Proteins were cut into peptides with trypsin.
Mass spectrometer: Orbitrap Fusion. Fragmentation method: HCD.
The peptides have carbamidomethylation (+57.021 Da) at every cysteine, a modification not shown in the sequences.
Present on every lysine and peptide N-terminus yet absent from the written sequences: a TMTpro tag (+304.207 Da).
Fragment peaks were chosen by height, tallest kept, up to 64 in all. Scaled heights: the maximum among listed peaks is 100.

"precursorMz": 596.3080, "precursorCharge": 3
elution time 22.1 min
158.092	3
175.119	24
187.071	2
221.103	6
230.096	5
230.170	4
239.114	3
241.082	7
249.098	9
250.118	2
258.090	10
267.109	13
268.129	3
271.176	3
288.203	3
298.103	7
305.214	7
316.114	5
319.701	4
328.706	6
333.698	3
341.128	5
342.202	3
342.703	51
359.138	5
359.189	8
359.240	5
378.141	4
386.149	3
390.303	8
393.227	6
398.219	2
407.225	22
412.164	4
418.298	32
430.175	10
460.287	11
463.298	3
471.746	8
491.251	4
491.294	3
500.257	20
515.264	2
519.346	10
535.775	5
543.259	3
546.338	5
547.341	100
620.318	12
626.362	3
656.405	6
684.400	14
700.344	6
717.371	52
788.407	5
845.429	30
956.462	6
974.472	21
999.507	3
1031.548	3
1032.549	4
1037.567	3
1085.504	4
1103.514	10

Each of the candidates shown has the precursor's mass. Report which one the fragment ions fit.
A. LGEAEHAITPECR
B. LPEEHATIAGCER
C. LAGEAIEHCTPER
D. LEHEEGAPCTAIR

Selected: D, LEHEEGAPCTAIR. Matched b and y ions stand at 2 for A, 2 for B, 2 for C and 20 for D.

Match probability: 0.99
Ions assigned: 175.12 is y1; 288.20 is y2; 359.24 is y3; 460.29 is y4; 620.32 is y5; 717.37 is y6; 359.19 is y6++; 788.41 is y7; 845.43 is y8; 974.47 is y9; 1103.51 is y10; 418.30 is b1; 547.34 is b2; 684.40 is b3; 342.70 is b3++; 407.23 is b4++; 471.75 is b5++; 999.51 is b6; 500.26 is b6++; 535.78 is b7++; 158.09 is y1-NH3; 271.18 is y2-NH3; 700.34 is y6-NH3; 956.46 is y9-H2O; 1085.50 is y10-H2O; 543.26 is y10-H2O++; 333.70 is b3-H2O++; 398.22 is b4-H2O++; 491.25 is b6-H2O++; 390.30 is a1; 519.35 is a2; 656.41 is a3; 187.07 is internal EG; 230.10 is internal PC-CO; 239.11 is internal EH-CO; 249.10 is internal EH-H2O; 258.09 is internal PC; 267.11 is internal EH; 298.10 is internal EEG-H2O; 316.11 is internal EEG; 341.13 is internal PCT-H2O; 359.14 is internal PCT; 386.15 is internal GAPC; 430.18 is internal APCT; 305.21 is whole tag